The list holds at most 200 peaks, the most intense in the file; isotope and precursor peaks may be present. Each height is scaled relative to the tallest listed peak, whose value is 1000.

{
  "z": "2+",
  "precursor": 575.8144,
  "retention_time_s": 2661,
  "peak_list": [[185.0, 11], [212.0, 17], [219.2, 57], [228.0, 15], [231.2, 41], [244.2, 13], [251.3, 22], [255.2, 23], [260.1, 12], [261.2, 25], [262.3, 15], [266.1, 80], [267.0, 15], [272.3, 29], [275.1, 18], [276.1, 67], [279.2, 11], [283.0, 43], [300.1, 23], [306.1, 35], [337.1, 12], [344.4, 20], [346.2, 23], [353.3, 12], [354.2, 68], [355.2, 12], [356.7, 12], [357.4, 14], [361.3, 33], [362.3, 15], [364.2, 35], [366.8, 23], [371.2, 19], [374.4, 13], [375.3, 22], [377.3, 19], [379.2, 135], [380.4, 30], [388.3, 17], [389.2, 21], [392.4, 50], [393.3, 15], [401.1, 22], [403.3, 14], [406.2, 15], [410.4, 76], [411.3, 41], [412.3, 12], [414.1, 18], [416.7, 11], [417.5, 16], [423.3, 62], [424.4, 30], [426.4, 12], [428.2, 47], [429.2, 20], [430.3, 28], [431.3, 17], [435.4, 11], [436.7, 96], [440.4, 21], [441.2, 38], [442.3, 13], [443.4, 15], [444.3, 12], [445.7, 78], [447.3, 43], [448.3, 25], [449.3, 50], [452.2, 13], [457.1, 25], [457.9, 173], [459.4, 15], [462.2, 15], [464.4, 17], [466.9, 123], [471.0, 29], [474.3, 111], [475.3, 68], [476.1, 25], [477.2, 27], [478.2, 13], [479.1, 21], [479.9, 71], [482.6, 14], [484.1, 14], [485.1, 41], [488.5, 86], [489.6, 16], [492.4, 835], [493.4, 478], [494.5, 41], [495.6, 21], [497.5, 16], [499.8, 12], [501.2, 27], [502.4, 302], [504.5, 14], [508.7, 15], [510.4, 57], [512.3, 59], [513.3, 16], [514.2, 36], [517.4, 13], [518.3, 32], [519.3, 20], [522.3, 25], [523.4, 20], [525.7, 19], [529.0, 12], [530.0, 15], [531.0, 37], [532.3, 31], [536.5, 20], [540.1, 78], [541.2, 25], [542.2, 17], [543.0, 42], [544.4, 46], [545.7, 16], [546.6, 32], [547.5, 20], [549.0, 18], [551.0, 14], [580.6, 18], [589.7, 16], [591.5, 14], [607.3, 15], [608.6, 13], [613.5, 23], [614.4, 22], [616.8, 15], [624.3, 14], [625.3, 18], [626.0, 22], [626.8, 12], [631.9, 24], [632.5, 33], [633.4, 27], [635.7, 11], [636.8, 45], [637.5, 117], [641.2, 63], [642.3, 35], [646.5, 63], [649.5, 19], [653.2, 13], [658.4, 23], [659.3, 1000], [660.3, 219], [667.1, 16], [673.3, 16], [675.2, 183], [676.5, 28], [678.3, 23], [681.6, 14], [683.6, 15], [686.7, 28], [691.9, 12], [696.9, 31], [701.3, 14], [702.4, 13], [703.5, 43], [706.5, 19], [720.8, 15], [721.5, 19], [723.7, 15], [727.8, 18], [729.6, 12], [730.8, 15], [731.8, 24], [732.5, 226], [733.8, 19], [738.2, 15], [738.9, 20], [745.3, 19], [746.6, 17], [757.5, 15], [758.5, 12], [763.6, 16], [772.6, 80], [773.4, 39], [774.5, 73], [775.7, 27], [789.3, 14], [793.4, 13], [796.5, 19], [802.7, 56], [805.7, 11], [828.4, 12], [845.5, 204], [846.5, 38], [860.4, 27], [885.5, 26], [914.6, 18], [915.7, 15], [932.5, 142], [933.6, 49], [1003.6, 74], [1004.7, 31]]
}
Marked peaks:
y2	219.2
y3	306.1
y7	659.3
y8	772.6
y9	885.5
b3	379.2
b4	492.4
b6	703.5
b7	774.5
b8	845.5
b9	932.5
b9++	466.9
b10	1003.6
b10++	502.4
b3-H2O	361.3
b4-H2O	474.3
b9-H2O++	457.9
b3 isotope	380.4
y7 isotope	660.3
b8 isotope	846.5
b9 isotope	933.6
b10 isotope	1004.7
Ranked matches: {"KHLIPNAASAE": "firm"}
Mods: none; Molecular formula: C50H83N15O16; Theoretical neutral mass: 1149.6142 Da; Precursor error: +0.0 ppm; Intensity explained: 41%; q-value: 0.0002; Taxon: Schizosaccharomyces pombe; Neutral mass: 1149.614 Da; Residues the ladder does not order: K1-H2, P5-N6

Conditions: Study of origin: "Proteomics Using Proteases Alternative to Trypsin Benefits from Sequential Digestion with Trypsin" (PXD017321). The sample was prepared from Schizosaccharomyces pombe OY26. Spectra were recorded on LTQ Orbitrap Elite using CID fragmentation. Fragments were measured at unit resolution, so match them within 0.5 m/z.